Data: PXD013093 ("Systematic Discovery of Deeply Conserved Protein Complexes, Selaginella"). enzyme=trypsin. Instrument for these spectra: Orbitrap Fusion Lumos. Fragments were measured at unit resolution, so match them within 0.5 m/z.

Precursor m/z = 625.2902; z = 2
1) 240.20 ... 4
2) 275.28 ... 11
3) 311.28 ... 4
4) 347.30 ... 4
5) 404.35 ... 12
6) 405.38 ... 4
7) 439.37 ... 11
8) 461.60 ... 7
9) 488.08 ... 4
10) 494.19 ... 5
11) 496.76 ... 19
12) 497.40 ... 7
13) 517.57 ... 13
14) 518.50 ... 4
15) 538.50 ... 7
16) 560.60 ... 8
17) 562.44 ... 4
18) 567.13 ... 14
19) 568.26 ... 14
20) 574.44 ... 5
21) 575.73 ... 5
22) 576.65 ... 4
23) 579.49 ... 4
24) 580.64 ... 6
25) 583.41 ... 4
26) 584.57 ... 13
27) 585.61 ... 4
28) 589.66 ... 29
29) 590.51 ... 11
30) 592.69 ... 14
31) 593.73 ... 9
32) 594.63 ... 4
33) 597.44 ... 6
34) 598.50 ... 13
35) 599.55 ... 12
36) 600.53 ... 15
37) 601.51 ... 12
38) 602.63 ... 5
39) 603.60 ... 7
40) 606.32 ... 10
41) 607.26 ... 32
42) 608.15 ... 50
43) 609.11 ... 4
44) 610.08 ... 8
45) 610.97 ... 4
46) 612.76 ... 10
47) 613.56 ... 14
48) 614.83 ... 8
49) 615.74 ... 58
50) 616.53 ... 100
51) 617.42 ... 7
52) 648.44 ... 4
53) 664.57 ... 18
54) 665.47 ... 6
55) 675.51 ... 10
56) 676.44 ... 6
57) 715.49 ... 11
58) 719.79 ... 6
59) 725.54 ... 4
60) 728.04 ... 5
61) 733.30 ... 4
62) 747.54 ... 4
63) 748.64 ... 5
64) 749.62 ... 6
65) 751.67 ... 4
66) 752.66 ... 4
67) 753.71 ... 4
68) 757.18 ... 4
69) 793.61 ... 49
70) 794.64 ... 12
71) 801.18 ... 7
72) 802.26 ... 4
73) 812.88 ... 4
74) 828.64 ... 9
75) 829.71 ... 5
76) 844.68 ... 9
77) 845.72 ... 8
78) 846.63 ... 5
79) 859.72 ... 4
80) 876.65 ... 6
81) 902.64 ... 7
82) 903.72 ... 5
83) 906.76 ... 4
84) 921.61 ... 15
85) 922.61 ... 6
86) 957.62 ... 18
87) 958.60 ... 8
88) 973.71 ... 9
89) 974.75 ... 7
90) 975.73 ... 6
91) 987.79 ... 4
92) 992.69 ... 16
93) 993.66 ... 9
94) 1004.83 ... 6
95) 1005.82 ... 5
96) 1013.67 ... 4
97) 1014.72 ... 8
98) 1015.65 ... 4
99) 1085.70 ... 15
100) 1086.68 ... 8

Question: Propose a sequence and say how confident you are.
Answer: EQAQEM(+15.99)LEGAK - high

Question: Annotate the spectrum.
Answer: {"240.20": "b2-H2O", "275.28": "y3", "311.28": "b3-H2O", "404.35": "y4", "405.38": "y4 isotope", "439.37": "b4-H2O", "517.57": "y5", "518.50": "y5 isotope", "616.53": "parent-H2O++", "664.57": "y6", "665.47": "y6 isotope", "715.49": "b6-H2O", "793.61": "y7", "794.64": "y7 isotope", "828.64": "b7-H2O", "829.71": "b7-H2O isotope", "921.61": "y8", "922.61": "y8 isotope", "957.62": "b8-H2O", "992.69": "y9", "993.66": "y9 isotope", "1085.70": "b10-H2O"}

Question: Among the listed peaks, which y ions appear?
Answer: y3, y4, y5, y6, y7, y8 and y9.

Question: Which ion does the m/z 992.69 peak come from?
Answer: m/z 992.69 corresponds to y9, i.e. the last 9 residues (AQEMLEGAK), charge 1+.